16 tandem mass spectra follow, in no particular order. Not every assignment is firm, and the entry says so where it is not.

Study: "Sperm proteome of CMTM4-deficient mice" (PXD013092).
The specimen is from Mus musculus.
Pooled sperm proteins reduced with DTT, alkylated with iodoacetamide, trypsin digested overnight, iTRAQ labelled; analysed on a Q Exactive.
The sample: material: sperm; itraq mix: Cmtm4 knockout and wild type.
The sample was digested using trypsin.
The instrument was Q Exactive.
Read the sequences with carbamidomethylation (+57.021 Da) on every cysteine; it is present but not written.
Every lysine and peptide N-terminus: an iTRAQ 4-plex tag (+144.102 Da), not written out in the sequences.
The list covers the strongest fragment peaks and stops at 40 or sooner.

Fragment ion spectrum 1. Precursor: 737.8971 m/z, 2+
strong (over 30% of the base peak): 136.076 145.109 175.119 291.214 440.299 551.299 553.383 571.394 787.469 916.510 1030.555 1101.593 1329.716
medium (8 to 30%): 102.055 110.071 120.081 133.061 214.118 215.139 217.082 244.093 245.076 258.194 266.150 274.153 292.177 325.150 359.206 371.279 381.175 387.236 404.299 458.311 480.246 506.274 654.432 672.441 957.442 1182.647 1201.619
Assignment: LISLTDENALAGN, 0.99
Molecular formula: C60[13C]3H107N16[15N]O23
Mass error: -0.0 ppm
From protein: Endoplasmin (Hsp90b1, P08113)
Specificity: one end was not made by the enzyme
Order not fixed by the main ion series: L10-G12
Explained peaks: 102.055 immonium E, 133.061 y1, 145.109 tag ion, 244.093 y3-NH3, 258.194 b1, 371.279 b2, 440.299 b3-H2O, 458.311 b3, 553.383 b4-H2O, 571.394 b4, 654.432 b5-H2O, 672.441 b5, 787.469 b6, 916.510 b7, 1030.555 b8, 1101.593 b9

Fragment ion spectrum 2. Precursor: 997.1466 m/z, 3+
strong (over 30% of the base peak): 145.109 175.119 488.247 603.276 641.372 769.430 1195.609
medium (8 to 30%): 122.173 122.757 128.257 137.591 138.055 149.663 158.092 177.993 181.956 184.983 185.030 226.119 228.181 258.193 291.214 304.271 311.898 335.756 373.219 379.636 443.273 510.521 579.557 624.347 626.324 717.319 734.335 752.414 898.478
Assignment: LDDDNQTAENTCKPAEEQPQQLR with an M+1 precursor, 0.90
Molecular formula: C116[13C]6H198N36[15N]2O47S
From protein: Sperm-associated microtubule inner protein 10 (Spmip10, Q9D9I1)
Order not fixed by the main ion series: Q6-K13, P14-E16, P19-L22
Explained peaks: 145.109 tag ion, 158.092 y1-NH3, 175.119 y1, 226.119 QP internal, 258.193 b1, 373.219 b2, 488.247 b3, 603.276 b4, 624.347 y5-NH3, 641.372 y5, 717.319 b5, 752.414 y6-NH3, 769.430 y6, 898.478 y7, 1195.609 y10

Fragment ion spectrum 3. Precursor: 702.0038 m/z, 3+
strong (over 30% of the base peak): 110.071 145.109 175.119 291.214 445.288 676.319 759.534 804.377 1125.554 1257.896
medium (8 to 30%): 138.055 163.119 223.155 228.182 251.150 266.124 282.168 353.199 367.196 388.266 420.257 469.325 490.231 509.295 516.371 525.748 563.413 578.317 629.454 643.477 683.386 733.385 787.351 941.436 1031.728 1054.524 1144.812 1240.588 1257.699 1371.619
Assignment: HLNSHMN[Deamidated]ALHQGMQANR, 0.99
Molecular formula: C83[13C]3H138N31[15N]O26S2
Mass error: -3.6 ppm
From protein: Glucose-6-phosphate 1-dehydrogenase X (G6pdx, Q00612)
Order not fixed by the main ion series: L2-N3, S4-H5, G12-N16
Explained peaks: 110.071 immonium H, 145.109 tag ion, 175.119 y1, 223.155 LH-CO internal, 251.150 LH internal, 266.124 HQ internal, 282.168 b1, 367.196 b5 2+, 490.231 b7 2+, 509.295 b3, 525.748 b8 2+, 578.317 b4-H2O, 676.319 y6, 733.385 b5, 787.351 y7-NH3, 804.377 y7, 941.436 y8, 1054.524 y9, 1125.554 y10, 1240.588 y11, 1371.619 y12

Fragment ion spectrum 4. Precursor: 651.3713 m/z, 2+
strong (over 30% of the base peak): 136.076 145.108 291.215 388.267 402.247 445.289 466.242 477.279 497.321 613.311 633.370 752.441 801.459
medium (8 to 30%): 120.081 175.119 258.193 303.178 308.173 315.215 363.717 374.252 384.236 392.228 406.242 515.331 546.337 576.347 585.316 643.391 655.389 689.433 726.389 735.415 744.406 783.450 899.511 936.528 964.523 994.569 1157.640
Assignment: YSAFLVADK, 0.99
Molecular formula: C56[13C]6H96N12[15N]2O16
Mass error: +0.7 ppm
From protein: Endoplasmin (Hsp90b1, P08113)
Specificity: one end was not made by the enzyme
Order not fixed by the main ion series: S2-A3
Explained peaks: 120.081 immonium F, 136.076 immonium Y, 145.108 tag ion, 291.215 y1, 308.173 b1, 406.242 y2, 466.242 b3, 477.279 y3, 576.347 y4, 585.316 a4, 613.311 b4, 689.433 y5, 726.389 b5, 994.569 y8

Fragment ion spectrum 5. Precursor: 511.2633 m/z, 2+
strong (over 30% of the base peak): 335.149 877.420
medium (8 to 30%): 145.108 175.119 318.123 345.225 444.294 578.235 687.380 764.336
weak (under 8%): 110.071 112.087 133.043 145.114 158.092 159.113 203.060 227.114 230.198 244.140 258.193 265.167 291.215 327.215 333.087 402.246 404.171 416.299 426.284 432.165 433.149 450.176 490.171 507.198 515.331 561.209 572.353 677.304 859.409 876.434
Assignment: LSVAGN[Deamidated]CR, 0.99
Molecular formula: C38[13C]3H72N13[15N]O14S
Mass error: -2.3 ppm
From protein: NADH-ubiquinone oxidoreductase 75 kDa subunit, mitochondrial (Ndufs1, Q91VD9)
Order not fixed by the main ion series: none
Explained peaks: 112.087 immonium R-NH3, 133.043 immonium C(cam), 145.108 tag ion, 158.092 y1-NH3, 175.119 y1, 230.198 a1, 258.193 b1, 318.123 y2-NH3, 327.215 b2-H2O, 333.087 GN[Deamidated]C internal, 335.149 y2, 345.225 b2, 416.299 a3, 426.284 b3-H2O, 432.165 y3-H2O, 433.149 y3-NH3, 444.294 b3, 450.176 y3, 490.171 y4-NH3, 507.198 y4, 515.331 b4, 561.209 y5-NH3, 572.353 b5, 578.235 y5, 677.304 y6, 687.380 b6, 764.336 y7

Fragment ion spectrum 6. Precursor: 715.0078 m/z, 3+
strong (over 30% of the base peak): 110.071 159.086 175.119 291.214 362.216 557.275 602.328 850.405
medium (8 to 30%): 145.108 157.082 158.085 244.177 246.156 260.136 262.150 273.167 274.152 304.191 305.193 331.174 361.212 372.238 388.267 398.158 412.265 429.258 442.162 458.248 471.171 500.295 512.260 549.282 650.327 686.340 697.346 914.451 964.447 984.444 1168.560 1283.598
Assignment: QFEHLN[Deamidated]HQNPNTFESR, 0.98
Molecular formula: C90[13C]3H135N28[15N]O30
Mass error: +0.7 ppm
From protein: Nucleobindin-2 (Nucb2, P81117)
Order not fixed by the main ion series: F2-E3, L5-N6, H7-Q8, P10-E14
Explained peaks: 110.071 immonium H, 145.108 tag ion, 175.119 y1, 262.150 y2, 273.167 b1, 549.282 b3, 686.340 b4, 850.405 y7, 914.451 b6, 964.447 y8

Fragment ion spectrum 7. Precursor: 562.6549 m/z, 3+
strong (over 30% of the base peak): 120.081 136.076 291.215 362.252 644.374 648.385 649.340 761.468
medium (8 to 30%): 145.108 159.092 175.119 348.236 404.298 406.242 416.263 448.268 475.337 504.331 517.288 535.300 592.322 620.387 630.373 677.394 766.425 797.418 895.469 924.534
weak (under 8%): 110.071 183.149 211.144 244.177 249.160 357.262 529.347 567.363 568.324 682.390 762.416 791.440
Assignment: FGVSLLYIGWDK, 0.99
Molecular formula: C77[13C]6H124N16[15N]2O19
Mass error: -0.2 ppm
From protein: Proteasome subunit alpha type-4 (Psma4, Q9R1P0)
Specificity: one end was not made by the enzyme
Order not fixed by the main ion series: F1-V3
Explained peaks: 120.081 immonium F, 136.076 immonium Y, 145.108 tag ion, 159.092 immonium W, 291.215 y1, 406.242 y2, 448.268 b3, 517.288 b4-H2O, 535.300 b4, 592.322 y3, 620.387 a5, 630.373 b5-H2O, 648.385 b5, 649.340 y4, 761.468 b6, 924.534 b7

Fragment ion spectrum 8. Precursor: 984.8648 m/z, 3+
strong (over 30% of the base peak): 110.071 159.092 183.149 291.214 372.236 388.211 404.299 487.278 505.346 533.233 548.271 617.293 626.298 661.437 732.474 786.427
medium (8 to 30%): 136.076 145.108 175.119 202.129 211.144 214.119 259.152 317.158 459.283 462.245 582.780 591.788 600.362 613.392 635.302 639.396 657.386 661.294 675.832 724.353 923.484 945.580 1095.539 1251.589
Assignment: GWVLGEHGDSSVPIWSGVNVAGVTLK, 0.99
Molecular formula: C129[13C]6H210N34[15N]2O38
Mass error: -0.8 ppm
From protein: L-lactate dehydrogenase C chain (Ldhc, P00342)
Specificity: one end was not made by the enzyme
Order not fixed by the main ion series: G8-D9, V12-V18, N19-V20, G22-V23
Explained peaks: 110.071 immonium H, 145.108 tag ion, 159.092 immonium W, 183.149 PI-CO internal, 202.129 b1, 211.144 PI internal, 214.119 VN internal, 291.214 y1, 388.211 b2, 404.299 y2, 459.283 a3, 462.245 b7 2+, 487.278 b3, 505.346 y3, 548.271 b9 2+, 582.780 b10-H2O 2+, 591.788 b10 2+, 600.362 b4, 626.298 b11-H2O 2+, 635.302 b11 2+, 657.386 b5, 661.437 y5, 675.832 b12-H2O 2+, 724.353 b13-H2O 2+, 732.474 y6, 786.427 b6, 923.484 b7, 945.580 y8, 1095.539 b9, 1251.589 b11-H2O

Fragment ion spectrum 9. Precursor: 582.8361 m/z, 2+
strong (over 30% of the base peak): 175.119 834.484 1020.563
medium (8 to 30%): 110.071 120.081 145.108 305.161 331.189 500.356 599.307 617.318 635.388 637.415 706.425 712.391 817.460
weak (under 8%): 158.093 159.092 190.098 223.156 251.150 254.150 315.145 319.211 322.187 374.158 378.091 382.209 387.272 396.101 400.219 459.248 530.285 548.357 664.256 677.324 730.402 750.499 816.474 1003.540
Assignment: WQASLIFR, 0.99
Molecular formula: C53[13C]3H85N14[15N]O12
Mass error: +0.3 ppm
From protein: Inactive serine protease 39 (Prss39, O70169)
Specificity: one end was not made by the enzyme
Order not fixed by the main ion series: none
Explained peaks: 120.081 immonium F, 145.108 tag ion, 158.093 y1-NH3, 159.092 immonium W, 175.119 y1, 305.161 y2-NH3, 322.187 y2, 331.189 b1, 400.219 QASL internal, 459.248 b2, 530.285 b3, 548.357 y4, 599.307 b4-H2O, 617.318 b4, 635.388 y5, 706.425 y6, 712.391 b5-H2O, 730.402 b5, 816.474 y7-H2O, 817.460 y7-NH3, 834.484 y7

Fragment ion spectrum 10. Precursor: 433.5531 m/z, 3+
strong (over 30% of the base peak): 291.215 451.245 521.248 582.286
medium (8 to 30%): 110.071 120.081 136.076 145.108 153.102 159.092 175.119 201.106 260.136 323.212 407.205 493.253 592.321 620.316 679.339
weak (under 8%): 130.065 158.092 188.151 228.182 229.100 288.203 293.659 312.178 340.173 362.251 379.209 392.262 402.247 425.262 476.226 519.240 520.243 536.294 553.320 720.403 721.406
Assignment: N[Deamidated]FNVPMCK, 0.99
Molecular formula: C51[13C]6H91N13[15N]2O15S2
Mass error: -2.1 ppm
Order not fixed by the main ion series: none
Explained peaks: 120.081 immonium F, 145.108 tag ion, 201.106 PM-CO internal, 229.100 PM internal, 260.136 b1, 291.215 y1, 340.173 y4 2+, 379.209 a2, 407.205 b2, 451.245 y2, 493.253 a3, 521.248 b3, 582.286 y3, 592.321 a4, 620.316 b4, 679.339 y4

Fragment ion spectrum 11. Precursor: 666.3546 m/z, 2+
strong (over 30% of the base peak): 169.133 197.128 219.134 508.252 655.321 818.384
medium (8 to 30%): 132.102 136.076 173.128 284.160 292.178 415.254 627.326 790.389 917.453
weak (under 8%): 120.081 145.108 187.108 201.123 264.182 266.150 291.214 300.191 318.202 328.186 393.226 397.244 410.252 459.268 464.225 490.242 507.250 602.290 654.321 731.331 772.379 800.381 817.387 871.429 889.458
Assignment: FTDFYVPVSL, 0.99
Molecular formula: C63[13C]3H94N11[15N]O17
Mass error: +1.2 ppm
From protein: Arylsulfatase A (Arsa, P50428)
Specificity: one end was not made by the enzyme
Order not fixed by the main ion series: none
Explained peaks: 120.081 immonium F, 132.102 y1, 136.076 immonium Y, 145.108 tag ion, 169.133 VP-CO internal, 187.108 VS internal, 197.128 VP internal, 201.123 y2-H2O, 219.134 y2, 264.182 a1, 266.150 PVS-H2O internal, 284.160 PVS internal, 292.178 b1, 300.191 y3-H2O, 318.202 y3, 393.226 b2, 397.244 y4-H2O, 415.254 y4, 490.242 b3-H2O, 508.252 b3, 627.326 a4, 655.321 b4, 790.389 a5, 800.381 b5-H2O, 818.384 b5, 889.458 a6, 917.453 b6

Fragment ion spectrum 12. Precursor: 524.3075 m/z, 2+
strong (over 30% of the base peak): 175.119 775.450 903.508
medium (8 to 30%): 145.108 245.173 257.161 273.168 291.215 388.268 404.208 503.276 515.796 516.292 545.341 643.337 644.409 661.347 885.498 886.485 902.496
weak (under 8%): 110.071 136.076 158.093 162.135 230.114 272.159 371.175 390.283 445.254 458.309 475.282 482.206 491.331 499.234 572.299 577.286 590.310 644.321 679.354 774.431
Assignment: QMVSAIVR, 0.99
Molecular formula: C42[13C]3H82N13[15N]O12S
Mass error: -2.3 ppm
From protein: Catenin beta-1 (Ctnnb1, Q02248)
Specificity: one end was not made by the enzyme
Order not fixed by the main ion series: none
Explained peaks: 145.108 tag ion, 158.093 y1-NH3, 175.119 y1, 245.173 a1, 257.161 y2-NH3, 272.159 SAI internal, 273.168 b1, 404.208 b2, 458.309 y4, 475.282 a3, 503.276 b3, 515.796 precursor-NH3 2+, 545.341 y5, 572.299 b4-H2O, 590.310 b4, 643.337 b5-H2O, 644.321 b5-NH3, 644.409 y6, 661.347 b5, 774.431 b6, 775.450 y7

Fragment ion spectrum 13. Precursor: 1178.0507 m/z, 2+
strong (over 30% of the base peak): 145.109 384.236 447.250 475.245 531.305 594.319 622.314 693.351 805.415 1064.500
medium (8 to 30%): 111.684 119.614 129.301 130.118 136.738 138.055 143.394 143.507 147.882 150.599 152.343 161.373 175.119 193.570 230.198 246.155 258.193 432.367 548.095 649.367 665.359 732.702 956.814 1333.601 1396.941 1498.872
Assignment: IGCFALSEPGN[Deamidated]GSDAGAASTTAR, 0.85
Molecular formula: C94[13C]3H155N28[15N]O37S
Mass error: -2.6 ppm
From protein: Short-chain specific acyl-CoA dehydrogenase, mitochondrial (Acads, Q07417)
Order not fixed by the main ion series: G2-C3, L6-E8, P9-N11, G12-D14, A15-T21
Explained peaks: 145.109 tag ion, 175.119 y1, 230.198 a1, 246.155 y2, 258.193 b1, 447.250 a3, 475.245 b3, 594.319 a4, 622.314 b4, 665.359 a5, 693.351 b5, 805.415 y9, 1064.500 y12, 1333.601 y15

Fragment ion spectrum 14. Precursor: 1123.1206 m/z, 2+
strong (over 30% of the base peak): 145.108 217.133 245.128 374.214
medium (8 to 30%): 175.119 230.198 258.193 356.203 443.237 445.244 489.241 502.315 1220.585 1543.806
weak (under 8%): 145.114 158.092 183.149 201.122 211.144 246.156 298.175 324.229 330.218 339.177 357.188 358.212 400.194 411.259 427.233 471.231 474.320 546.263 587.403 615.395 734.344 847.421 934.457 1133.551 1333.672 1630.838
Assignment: IPFISPLLSAQSISTGN[Deamidated]QAR, 0.99
Molecular formula: C97[13C]3H165N26[15N]O31
Mass error: +1.4 ppm
From protein: Acrosin-binding protein (Acrbp, Q3V140)
Order not fixed by the main ion series: P2-F3, P6-L7, A10-Q11, S14-T15
Explained peaks: 145.108 tag ion, 158.092 y1-NH3, 175.119 y1, 183.149 PL-CO internal, 201.122 IS internal, 211.144 PL internal, 217.133 PF-CO internal, 230.198 a1, 245.128 PF internal, 246.156 y2, 258.193 b1, 298.175 ISP internal, 324.229 PLL internal, 356.203 y3-H2O, 357.188 y3-NH3, 358.212 PFI internal, 374.214 y3, 411.259 ISPL internal, 445.244 PFIS internal, 471.231 y4-H2O, 474.320 a3, 489.241 y4, 502.315 b3, 546.263 y5, 587.403 a4, 615.395 b4, 734.344 y7, 847.421 y8, 934.457 y9, 1133.551 y11, 1220.585 y12, 1333.672 y13, 1543.806 y15, 1630.838 y16

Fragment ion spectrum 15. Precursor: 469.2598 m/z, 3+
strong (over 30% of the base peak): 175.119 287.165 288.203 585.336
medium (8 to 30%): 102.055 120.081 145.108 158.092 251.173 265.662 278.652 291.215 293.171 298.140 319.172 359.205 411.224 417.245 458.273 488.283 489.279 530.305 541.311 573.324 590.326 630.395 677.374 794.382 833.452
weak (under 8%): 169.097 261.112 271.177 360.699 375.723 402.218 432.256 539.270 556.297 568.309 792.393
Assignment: RR[Deamidated]DFTPAELR, 0.75; or R[Deamidated]RDFTPAELR, 0.15
Localization is not certain.
From protein: Membrane-associated progesterone receptor component 1 (Pgrmc1, O55022)
Explained peaks for the first candidate: 102.055 immonium E, 120.081 immonium F, 145.108 tag ion, 158.092 y1-NH3, 169.097 PA internal, 175.119 y1, 271.177 y2-NH3, 278.652 b3-NH3 2+, 287.165 b3 2+, 288.203 y2, 293.171 y5 2+, 298.140 PAE internal, 360.699 b4 2+, 402.218 b5-H2O 2+, 411.224 b5 2+, 417.245 y3, 488.283 y4, 556.297 b3-NH3, 568.309 y5-NH3, 573.324 b3, 585.336 y5, 833.452 y7

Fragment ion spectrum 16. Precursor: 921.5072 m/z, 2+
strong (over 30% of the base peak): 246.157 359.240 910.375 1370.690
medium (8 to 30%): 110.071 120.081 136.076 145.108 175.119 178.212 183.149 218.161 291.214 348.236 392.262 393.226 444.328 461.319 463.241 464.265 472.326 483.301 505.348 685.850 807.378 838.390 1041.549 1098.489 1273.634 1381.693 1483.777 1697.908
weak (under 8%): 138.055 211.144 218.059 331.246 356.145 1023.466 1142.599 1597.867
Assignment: TLLPMTGVMVGDIGK + a sodium ion in place of a proton (+21.982 Da) (site open), 0.90
From protein: Peroxisomal acyl-coenzyme A oxidase 3 (Acox3, Q9EPL9)
Explained peaks: 145.108 tag ion, 183.149 LP-CO internal, 211.144 LP internal, 218.161 a1, 246.157 b1, 291.214 y1, 331.246 a2, 348.236 y2, 359.240 b2, 444.328 a3, 461.319 y3, 472.326 b3, 685.850 y12 2+, 1041.549 y9, 1142.599 y10, 1273.634 y11, 1370.690 y12, 1381.693 b12, 1483.777 y13